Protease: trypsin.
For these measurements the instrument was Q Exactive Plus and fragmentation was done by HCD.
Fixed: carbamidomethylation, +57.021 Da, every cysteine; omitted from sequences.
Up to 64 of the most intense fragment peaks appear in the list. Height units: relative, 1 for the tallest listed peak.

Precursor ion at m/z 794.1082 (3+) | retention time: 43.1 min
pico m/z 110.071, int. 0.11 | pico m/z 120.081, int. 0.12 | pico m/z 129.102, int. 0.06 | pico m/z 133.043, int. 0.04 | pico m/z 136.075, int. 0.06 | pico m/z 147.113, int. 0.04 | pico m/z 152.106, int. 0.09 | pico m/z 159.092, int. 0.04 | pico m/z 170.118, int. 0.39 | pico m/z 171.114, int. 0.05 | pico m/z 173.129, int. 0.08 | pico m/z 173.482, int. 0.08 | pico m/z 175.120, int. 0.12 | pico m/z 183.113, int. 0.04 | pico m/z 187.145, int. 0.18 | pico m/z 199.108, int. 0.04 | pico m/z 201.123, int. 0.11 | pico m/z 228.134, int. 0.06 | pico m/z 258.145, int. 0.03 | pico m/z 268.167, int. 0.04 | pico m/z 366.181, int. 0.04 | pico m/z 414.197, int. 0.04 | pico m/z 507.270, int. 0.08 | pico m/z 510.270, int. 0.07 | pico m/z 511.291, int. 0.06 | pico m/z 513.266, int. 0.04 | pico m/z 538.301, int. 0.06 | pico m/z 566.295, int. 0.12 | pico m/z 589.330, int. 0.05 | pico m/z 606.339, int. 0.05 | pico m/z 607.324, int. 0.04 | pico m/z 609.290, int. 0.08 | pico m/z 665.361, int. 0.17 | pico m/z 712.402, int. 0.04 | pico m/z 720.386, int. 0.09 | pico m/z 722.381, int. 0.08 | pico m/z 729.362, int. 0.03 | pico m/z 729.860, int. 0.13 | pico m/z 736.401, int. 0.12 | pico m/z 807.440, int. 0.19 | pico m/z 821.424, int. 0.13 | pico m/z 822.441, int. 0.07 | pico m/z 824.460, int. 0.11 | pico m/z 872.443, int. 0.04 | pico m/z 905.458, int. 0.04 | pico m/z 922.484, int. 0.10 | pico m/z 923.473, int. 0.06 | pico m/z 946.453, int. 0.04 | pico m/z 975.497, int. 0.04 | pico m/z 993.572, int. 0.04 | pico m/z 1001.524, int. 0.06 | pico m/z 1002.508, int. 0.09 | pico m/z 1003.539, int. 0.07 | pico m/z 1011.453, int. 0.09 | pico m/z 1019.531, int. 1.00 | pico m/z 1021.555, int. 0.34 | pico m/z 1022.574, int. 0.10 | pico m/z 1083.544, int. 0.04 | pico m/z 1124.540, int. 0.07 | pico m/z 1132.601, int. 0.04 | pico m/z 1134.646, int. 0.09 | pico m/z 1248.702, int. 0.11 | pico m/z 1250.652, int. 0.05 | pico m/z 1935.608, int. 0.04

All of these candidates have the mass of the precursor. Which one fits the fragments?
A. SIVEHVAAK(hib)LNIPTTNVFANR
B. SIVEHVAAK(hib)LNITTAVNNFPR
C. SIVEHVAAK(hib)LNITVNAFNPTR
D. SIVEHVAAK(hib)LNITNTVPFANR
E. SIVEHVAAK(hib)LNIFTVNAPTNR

SIVEHVAAK(hib)LNIPTTNVFANR, labeled A.

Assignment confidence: 90%
Interpreted peaks:
110.071  imm(H)
120.081  imm(F)
171.114  VA internal
173.129  a2
175.120  y1
183.113  b2-H2O
199.108  PT internal
201.123  b2
228.134  LN internal
366.181  VEH internal
414.197  PTTN internal
507.270  y4
510.270  y9++
511.291  b9++
513.266  PTTNV internal
538.301  a5
566.295  b5
606.339  y5
665.361  b6
720.386  y6
736.401  b7
807.440  b8
821.424  y7
905.458  y8-NH3
922.484  y8
1001.524  y9-H2O
1002.508  y9-NH3
1019.531  y9
1132.601  y10
1134.646  b10
1248.702  b11